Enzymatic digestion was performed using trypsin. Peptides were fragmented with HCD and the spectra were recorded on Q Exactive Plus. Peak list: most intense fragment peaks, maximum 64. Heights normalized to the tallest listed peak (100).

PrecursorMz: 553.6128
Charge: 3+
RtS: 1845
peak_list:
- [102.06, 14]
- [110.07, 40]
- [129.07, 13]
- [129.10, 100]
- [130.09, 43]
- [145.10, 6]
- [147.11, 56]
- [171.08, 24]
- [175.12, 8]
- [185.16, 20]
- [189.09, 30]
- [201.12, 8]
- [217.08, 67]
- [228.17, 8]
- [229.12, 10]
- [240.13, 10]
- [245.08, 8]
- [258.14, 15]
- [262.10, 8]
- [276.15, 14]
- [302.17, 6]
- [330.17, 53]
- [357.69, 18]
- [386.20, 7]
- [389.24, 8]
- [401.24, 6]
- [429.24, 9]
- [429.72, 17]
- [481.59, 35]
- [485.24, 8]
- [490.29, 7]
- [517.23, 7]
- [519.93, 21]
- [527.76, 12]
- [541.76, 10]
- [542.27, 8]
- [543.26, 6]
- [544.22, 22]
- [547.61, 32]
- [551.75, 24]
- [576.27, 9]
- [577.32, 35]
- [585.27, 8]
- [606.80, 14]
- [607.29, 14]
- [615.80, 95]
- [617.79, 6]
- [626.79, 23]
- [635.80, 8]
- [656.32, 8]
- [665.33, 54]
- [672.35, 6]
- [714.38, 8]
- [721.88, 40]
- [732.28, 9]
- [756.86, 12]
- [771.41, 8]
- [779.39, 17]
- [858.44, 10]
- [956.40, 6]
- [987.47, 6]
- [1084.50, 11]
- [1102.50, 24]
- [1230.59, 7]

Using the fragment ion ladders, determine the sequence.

Precursor m/z 553.6128, charge 3+, neutral mass 1657.817 Da.

The y series goes from the C-terminus, and its starting value is water plus a proton (19.018):
y1 147.11: +128.09 = K
y2 276.15: +129.04 = E
y3 389.24: +113.09 = L/I
y4 490.29: +101.05 = T
y5 577.32: +87.03 = S
y6 714.38: +137.06 = H
y8 858.44: +144.06 = possibly G + S
y9 987.47: +129.03 = E
y10 1102.50: +115.03 = D
y11 1230.59: +128.09 = K
The last y ion falls 428.23 short of MH+, which corresponds to a gap that this step does not resolve

In the b series, reading runs from the N-terminus and begins at a proton (1.007):
b2 217.08: +216.07 = possibly D + T, or E + S
b3 330.17: +113.09 = L/I
b4 429.24: +99.07 = V
b6 672.35: +243.11 = possibly D + K, or G + W

The steps fix [gap 216.07]LVKDE[gap 144.06]HSTLEK, where a mass stands for residues that they leave open. L stands for leucine or isoleucine, which have the same mass.

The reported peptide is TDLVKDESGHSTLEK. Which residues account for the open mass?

TD weighs 216.075, for the gap of 216.07.
SG weighs 144.053, for the gap of 144.06.
Calculated mass 1657.816 Da; observed 1657.817 Da.

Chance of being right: 0.99
Peak assignments: 102.06 imm E; 110.07 imm H; 129.10 y1-H2O; 130.09 y1-NH3; 147.11 y1; 189.09 a2; 201.12 int DL-CO; 217.08 b2; 228.17 int VK; 229.12 int DL; 245.08 int DE; 258.14 y2-H2O; 276.15 y2; 302.17 a3; 330.17 b3; 357.69 y6^2; 386.20 y7^2; 389.24 y3; 401.24 a4; 429.24 b4; 429.72 y8^2; 481.59 y13^3; 485.24 y9-H2O^2; 490.29 y4; 519.93 y14^3; 541.76 b10^2; 547.61 precursor-H2O^3; 551.75 y10^2; 576.27 b11-H2O^2; 577.32 y5; 606.80 y11-H2O^2; 607.29 y11-NH3^2; 615.80 y11^2; 626.79 b12-H2O^2; 635.80 b12^2; 656.32 y12-H2O^2; 665.33 y12^2; 672.35 b6; 714.38 y6; 721.88 y13^2; 756.86 b14^2; 779.39 y14^2; 858.44 y8; 987.47 y9; 1084.50 y10-H2O; 1102.50 y10; 1230.59 y11